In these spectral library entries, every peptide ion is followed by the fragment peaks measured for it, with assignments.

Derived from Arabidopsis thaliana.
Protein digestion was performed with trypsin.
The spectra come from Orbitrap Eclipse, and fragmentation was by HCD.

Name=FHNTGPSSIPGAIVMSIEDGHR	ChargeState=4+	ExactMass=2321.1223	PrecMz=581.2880
110.07: 12 (H immonium),
116.26: 10,
120.08: 32 (F immonium),
121.98: 12,
127.09: 14 (internal-GP-CO),
129.10: 37,
131.25: 17,
136.08: 13,
147.11: 34,
155.08: 35 (internal-GP),
155.12: 14,
158.06: 13,
159.09: 32,
159.11: 60,
170.43: 12,
173.13: 20,
175.12: 31 (y(1)),
181.63: 41,
187.11: 37,
199.18: 37,
200.14: 83,
226.12: 97 (internal-PGA),
227.18: 27,
228.13: 30,
234.13: 17,
239.11: 23,
244.16: 16,
281.40: 16,
285.13: 37 (b(2)),
311.21: 65,
339.20: 78 (internal-IPGA),
357.19: 25,
369.20: 69 (y(3)),
399.18: 19 (b(3)),
405.69: 24 (b(8)-H2O^2+),
410.27: 19,
414.21: 29,
438.27: 54 (internal-PGAIV),
449.75: 17,
461.23: 36 (y(13)^3+),
484.23: 44 (y(4)),
485.28: 30,
500.23: 18 (b(4)),
504.32: 44,
557.25: 53 (b(5)),
591.42: 18,
613.27: 87 (y(5)),
635.32: 36,
678.35: 22,
691.35: 94 (y(13)^2+),
691.85: 96 (y(13)^2+ isotope),
696.30: 18,
730.49: 26,
792.35: 25,
793.34: 27,
810.35: 68 (b(8)-H2O),
813.38: 84 (y(7)),
828.36: 51 (b(8)),
906.45: 44,
935.43: 26,
944.42: 88 (y(8)),
977.49: 72,
1043.49: 100 (y(9)),
1878.55: 29
ID confidence: confident